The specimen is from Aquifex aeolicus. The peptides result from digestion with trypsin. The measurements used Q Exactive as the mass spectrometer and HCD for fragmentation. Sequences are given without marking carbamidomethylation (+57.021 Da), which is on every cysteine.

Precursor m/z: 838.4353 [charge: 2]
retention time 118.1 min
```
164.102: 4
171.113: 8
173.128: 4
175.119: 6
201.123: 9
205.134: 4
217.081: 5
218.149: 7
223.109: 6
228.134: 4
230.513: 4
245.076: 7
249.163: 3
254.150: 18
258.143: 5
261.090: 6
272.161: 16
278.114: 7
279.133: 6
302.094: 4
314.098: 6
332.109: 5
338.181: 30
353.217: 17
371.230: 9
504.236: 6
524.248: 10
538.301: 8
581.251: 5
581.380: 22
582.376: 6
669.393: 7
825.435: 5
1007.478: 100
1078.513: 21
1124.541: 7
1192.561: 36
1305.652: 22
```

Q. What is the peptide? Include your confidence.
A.
  GLTVLNAPGTIDADYR (prob. 99%)

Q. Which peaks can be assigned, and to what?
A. 1007.478 y(9); 1192.561 y(11); 338.181 y(2); 1305.652 y(12); 1078.513 y(10); 254.150 b(3)-H2O; 353.217 b(4)-H2O; 272.161 b(3); 524.248 y(4); 201.123 int(TV); 371.230 b(4); 171.113 b(2); 669.393 b(7); 175.119 y(1); 504.236 y(9)^2+; 173.128 int(TV-CO); 228.134 int(LN)

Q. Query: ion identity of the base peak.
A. Identity of m/z 1007.478: y(9) - the last 9 residues (PGTIDADYR), charge 1+.

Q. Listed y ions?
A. y1, y2, y4, y9, y10, y11 and y12.